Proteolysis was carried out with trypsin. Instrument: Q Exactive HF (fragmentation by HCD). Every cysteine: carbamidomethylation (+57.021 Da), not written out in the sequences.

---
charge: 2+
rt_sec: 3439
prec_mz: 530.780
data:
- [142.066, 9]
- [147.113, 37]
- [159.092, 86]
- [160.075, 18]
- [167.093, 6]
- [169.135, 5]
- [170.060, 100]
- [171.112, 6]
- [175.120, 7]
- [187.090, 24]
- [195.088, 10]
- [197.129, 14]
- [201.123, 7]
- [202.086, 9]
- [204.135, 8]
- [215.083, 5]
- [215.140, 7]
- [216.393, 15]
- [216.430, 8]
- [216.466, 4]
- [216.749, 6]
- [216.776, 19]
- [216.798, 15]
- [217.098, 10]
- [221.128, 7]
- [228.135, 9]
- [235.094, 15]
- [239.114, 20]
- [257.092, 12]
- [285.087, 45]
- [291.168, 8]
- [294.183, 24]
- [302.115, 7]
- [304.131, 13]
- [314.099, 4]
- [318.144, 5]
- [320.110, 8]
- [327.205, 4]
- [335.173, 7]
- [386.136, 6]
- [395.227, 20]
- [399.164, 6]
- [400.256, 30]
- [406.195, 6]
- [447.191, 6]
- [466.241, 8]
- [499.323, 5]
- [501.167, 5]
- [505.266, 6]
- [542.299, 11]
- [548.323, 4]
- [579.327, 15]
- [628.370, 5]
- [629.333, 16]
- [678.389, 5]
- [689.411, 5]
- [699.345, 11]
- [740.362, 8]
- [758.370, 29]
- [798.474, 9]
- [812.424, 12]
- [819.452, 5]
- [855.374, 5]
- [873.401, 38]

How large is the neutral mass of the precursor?
Taking the proton mass 1.00728 off the m/z and then multiplying by 2 gives 1059.545 Da.

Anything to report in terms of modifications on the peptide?
No.

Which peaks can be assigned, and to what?
147.113: y1; 400.256: y4; 758.370: b7; 235.094: a2; 798.474: y8; 204.135: y2; 320.110: b3; 499.323: y5; 628.370: y6

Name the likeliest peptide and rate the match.
1. MMGLEVPVGK | confident
Likely interfering peptide: WDESFTFK, 2+, precursor 530.24. Ions: 294.183: y2; 302.115: b2; 395.227: y3; 542.299: y4; 629.333: y5; 873.401: y7